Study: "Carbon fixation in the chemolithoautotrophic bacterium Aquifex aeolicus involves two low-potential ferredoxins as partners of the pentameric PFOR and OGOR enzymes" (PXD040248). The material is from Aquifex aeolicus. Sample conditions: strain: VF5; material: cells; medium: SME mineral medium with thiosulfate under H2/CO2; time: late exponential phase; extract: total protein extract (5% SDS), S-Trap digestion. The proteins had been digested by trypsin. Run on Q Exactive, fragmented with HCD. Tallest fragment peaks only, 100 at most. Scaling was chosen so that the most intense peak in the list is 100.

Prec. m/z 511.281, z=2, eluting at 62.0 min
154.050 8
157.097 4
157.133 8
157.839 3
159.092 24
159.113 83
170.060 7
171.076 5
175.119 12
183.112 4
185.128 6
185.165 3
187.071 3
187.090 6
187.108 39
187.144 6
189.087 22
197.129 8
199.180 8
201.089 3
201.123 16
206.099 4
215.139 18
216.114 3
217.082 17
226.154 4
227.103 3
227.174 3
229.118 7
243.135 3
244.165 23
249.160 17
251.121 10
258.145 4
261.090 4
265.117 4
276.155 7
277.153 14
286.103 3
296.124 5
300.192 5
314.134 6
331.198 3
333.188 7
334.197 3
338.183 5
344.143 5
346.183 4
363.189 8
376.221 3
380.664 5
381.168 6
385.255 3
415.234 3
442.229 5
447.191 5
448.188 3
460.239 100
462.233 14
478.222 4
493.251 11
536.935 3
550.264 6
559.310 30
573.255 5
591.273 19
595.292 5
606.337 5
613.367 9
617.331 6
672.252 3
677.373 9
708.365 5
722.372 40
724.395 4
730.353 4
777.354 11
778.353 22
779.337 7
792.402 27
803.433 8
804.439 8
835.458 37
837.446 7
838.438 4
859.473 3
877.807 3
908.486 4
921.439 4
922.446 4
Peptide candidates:
#1 SVIYVPSEK	almost certain, 99%
Calculated mass: 1020.5492 Da
Intensity explained: 40%
Cleavages seen: 6 of 8
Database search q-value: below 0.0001
From protein: Uncharacterized protein aq_755 (aq_755, O66957)
Protein positions: 222-230
Species: Aquifex aeolicus
Labelled peaks: y2 276.155, y3 363.189, y4 460.239, y5 559.310, y6 722.372, y7 835.458, b2 187.108, b3 300.192, y2-H2O 258.145, y4-H2O 442.229, a2 159.113, internal PSE-H2O 296.124, internal PSE 314.134, internal VIY 376.221
Probable co-eluting peptide: ELWEETGR/2 at m/z 510.24, with y1 175.119, b2 243.135, y3 333.188, y4 462.233, y5 591.273, y6 777.354